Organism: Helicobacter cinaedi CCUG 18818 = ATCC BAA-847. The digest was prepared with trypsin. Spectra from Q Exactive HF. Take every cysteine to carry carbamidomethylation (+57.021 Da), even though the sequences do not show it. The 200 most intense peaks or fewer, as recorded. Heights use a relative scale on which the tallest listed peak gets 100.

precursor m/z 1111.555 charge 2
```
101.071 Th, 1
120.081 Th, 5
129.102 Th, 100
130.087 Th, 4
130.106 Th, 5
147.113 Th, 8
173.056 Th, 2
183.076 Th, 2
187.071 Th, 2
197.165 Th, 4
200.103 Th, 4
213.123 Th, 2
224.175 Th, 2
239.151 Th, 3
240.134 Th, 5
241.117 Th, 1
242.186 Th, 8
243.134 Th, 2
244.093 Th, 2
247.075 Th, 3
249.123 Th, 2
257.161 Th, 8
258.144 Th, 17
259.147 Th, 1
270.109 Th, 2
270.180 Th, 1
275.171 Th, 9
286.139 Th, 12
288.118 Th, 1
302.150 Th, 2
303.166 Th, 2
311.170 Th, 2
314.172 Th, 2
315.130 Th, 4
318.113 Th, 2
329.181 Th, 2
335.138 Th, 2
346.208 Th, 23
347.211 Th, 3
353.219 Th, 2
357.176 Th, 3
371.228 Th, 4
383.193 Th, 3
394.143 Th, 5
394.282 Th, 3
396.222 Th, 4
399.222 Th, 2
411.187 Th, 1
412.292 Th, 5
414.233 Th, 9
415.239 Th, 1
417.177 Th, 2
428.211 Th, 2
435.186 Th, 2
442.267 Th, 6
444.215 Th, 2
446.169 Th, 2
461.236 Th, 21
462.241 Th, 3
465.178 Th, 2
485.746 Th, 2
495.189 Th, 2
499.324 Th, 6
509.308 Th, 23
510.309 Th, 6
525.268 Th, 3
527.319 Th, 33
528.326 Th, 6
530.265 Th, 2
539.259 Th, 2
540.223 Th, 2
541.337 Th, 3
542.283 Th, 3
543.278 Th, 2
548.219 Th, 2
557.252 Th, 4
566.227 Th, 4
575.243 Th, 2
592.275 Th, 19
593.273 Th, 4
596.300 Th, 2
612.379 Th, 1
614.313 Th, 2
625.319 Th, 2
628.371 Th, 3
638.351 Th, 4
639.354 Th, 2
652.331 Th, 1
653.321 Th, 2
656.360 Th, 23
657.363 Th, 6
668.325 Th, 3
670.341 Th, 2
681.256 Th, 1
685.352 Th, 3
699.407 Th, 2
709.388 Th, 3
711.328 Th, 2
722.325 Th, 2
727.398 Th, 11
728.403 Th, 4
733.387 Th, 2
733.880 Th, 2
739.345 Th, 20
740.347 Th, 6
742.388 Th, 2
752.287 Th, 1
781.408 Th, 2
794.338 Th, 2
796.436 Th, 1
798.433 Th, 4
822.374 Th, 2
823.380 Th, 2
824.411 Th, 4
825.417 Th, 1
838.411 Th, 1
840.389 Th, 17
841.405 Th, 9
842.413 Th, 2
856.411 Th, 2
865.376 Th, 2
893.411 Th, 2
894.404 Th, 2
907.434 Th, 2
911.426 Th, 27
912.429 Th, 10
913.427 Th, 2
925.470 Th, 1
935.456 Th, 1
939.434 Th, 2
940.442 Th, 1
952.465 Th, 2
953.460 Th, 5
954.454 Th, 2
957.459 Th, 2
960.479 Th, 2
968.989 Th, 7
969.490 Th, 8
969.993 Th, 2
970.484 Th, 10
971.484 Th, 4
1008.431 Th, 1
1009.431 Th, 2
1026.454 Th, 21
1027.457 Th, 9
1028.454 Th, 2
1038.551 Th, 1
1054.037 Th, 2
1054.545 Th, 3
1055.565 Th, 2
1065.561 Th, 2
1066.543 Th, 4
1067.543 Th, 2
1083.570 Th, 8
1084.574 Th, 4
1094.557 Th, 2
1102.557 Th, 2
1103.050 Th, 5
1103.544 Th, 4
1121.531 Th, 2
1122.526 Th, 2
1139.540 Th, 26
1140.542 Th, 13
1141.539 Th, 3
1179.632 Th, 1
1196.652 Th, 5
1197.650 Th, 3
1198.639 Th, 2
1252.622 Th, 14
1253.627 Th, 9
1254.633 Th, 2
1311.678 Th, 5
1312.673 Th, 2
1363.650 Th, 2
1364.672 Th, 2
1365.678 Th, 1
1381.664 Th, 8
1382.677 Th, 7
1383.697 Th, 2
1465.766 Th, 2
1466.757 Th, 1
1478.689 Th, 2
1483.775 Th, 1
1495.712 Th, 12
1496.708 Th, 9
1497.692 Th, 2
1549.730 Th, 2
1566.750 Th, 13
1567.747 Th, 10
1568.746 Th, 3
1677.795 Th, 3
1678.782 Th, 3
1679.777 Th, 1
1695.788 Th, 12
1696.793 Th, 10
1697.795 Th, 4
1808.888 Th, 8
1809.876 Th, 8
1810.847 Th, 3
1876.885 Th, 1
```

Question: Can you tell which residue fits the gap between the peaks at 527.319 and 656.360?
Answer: Difference 129.041, in line with glutamate (E) (residue mass 129.043).

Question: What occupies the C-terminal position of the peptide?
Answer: K = lysine.

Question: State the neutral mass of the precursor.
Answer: The neutral mass is 2221.095 Da, from (m/z − 1.00728) × 2.

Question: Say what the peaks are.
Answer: y1 at 147.113; y2 at 275.171; y3 at 346.208; y4 at 461.236; y5 at 592.275; y6 at 739.345; y7 at 840.389; y8 at 911.426; y9 at 1026.454; y10 at 1139.540; y11 at 1252.622; y12 at 1381.664; y13 at 1495.712; y14 at 1566.750; y15 at 1695.788; y16 at 1808.888; y17 2+ at 968.989; y19 2+ at 1054.037; b2 at 173.056; b3 at 286.139; b4 at 414.233; b5 at 527.319; b6 at 656.360; b7 at 727.398; b9 at 970.484; b10 at 1083.570; b10 2+ at 542.283; b11 at 1196.652; b12 at 1311.678; b14 at 1483.775; b14 2+ at 742.388; b17 at 1876.885; y1-H2O at 129.102; y1-NH3 at 130.087; y2-H2O at 257.161; y3-NH3 at 329.181; y5-NH3 at 575.243; y7-H2O at 822.374; y8-H2O at 893.411; y9-NH3 at 1009.431; y10-H2O at 1121.531; y12-H2O at 1363.650; y13-NH3 at 1478.689; y14-NH3 at 1549.730; y17-NH3 2+ at 960.479; b4-H2O at 396.222; b5-H2O at 509.308; b6-H2O at 638.351; b7-H2O at 709.388; b8-NH3 at 824.411; b9-H2O at 952.465; b9-NH3 at 953.460; b10-H2O at 1065.561; b10-NH3 at 1066.543; b11-NH3 at 1179.632; b14-H2O 2+ at 733.387; a3 at 258.144; a5 at 499.324; a6 at 628.371; a7 at 699.407; p-H2O 2+ at 1102.557; p-NH3 2+ at 1103.050; internal DA at 187.071; internal AQ at 200.103; internal LK at 242.186; internal LE at 243.134; internal NE at 244.093; internal MD at 247.075; internal TF at 249.123; internal DAT-H2O at 270.109; internal DAT at 288.118; internal LEA at 314.172; internal EAN at 315.130; internal MDA at 318.113; internal KLE-H2O at 353.219; internal NEI at 357.176; internal KLE at 371.228; internal FMD at 394.143; internal GLKL at 412.292; internal LEAN at 428.211; internal DATF at 435.186; internal KLEA at 442.267; internal MDAQ at 446.169; internal FMDA at 465.178; internal TFMD at 495.189; immonium Q at 101.071; immonium F at 120.081; y1-H2O isotope at 130.106; a3 isotope at 259.147; y3 isotope at 347.211; b4 isotope at 415.239; y4 isotope at 462.241; b5-H2O isotope at 510.309; b5 isotope at 528.326; y5 isotope at 593.273; b6-H2O isotope at 639.354; b6 isotope at 657.363; b7 isotope at 728.403; y6 isotope at 740.347; b8-NH3 isotope at 825.417; y8 isotope at 912.429; y8 2nd isotope at 913.427; y17 2+ isotope at 969.490; y17 2+ 2nd isotope at 969.993; b9 isotope at 971.484; y9 isotope at 1027.457; y9 2nd isotope at 1028.454; y19 2+ isotope at 1054.545; b10-NH3 isotope at 1067.543; b10 isotope at 1084.574; p-NH3 2+ isotope at 1103.544; y10-H2O isotope at 1122.526; y10 isotope at 1140.542; y10 2nd isotope at 1141.539; b11 isotope at 1197.650; y11 isotope at 1253.627; y11 2nd isotope at 1254.633; b12 isotope at 1312.673; y12 isotope at 1382.677; y13 isotope at 1496.708; y14 isotope at 1567.747; y14 2nd isotope at 1568.746; y15 isotope at 1696.793; y15 2nd isotope at 1697.795; y16 isotope at 1809.876

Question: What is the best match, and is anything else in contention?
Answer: {"DGLKLEANEILDATFMDAQK": "99%"}

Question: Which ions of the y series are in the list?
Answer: y1, y2, y3, y4, y5, y6, y7, y8, y9, y10, y11, y12, y13, y14, y15, y16, y17 and y19.

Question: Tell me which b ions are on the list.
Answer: b2, b3, b4, b5, b6, b7, b9, b10, b11, b12, b14 and b17.

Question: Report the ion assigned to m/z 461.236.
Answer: m/z 461.236 is labelled y4, which refers to the last 4 residues (DAQK), charge 1+.

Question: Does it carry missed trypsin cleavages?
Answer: 1: after K4.